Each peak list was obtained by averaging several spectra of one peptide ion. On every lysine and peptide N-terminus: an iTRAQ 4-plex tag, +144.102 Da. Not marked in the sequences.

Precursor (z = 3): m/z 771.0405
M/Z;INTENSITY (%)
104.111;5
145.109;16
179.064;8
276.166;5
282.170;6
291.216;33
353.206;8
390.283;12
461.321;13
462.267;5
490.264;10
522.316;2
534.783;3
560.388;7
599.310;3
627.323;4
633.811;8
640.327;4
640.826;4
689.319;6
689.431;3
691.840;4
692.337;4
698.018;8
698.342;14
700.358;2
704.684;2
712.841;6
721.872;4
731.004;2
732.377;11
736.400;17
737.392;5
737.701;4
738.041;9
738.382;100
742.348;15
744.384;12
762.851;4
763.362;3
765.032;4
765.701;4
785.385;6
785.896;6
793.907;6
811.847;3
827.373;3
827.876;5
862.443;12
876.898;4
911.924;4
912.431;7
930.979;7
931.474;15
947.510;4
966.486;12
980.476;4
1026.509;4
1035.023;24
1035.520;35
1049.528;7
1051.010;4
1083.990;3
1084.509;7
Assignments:
m/z 291.216: y1 +K
m/z 390.283: y2 +V
m/z 461.321: y3 +A
m/z 560.388: y4 +V
m/z 689.431: y5 +E
m/z 947.510: y7 +EE
m/z 785.385: y12^2
m/z 282.170: b1 +H
m/z 353.206: b2 +A
m/z 490.264: b3 +H
m/z 627.323: b4 +H
m/z 742.348: b5 +D
m/z 534.783: b8^2 +LGR
m/z 599.310: b9^2 +E
m/z 811.847: b12^2 +S[Phospho]EE
m/z 736.400: y12-98^2
m/z 793.907: y13-98^2
m/z 862.443: y14-98^2
m/z 930.979: y15-98^2
m/z 966.486: y16-98^2
m/z 633.811: b10-98^2
m/z 698.342: b11-98^2
m/z 762.851: b12-98^2
m/z 827.373: b13-98^2
m/z 462.267: a3
m/z 738.382: parent-98^3
m/z 765.032: parent-18^3
m/z 145.109: whole tag
m/z 763.362: b12-98^2+i
m/z 785.896: y12^2+i
m/z 827.876: b13-98^2+i
m/z 931.474: y15-98^2+i
ID: HAHHDLGRES[Phospho]EEEVAVK
ID confidence: 99%
Other possibilities: -
Mods: phosphorylation on S10
Elemental formula: C89[13C]6H152N29[15N]2O34P
Theoretical neutral mass: 2310.0998 Da
Explained intensity: 63%
Bonds covered: 13 of 16
Order not shown by the fragments: L6-R8

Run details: The biological source of the sample is Mus musculus. Peptide fragmentation: HCD.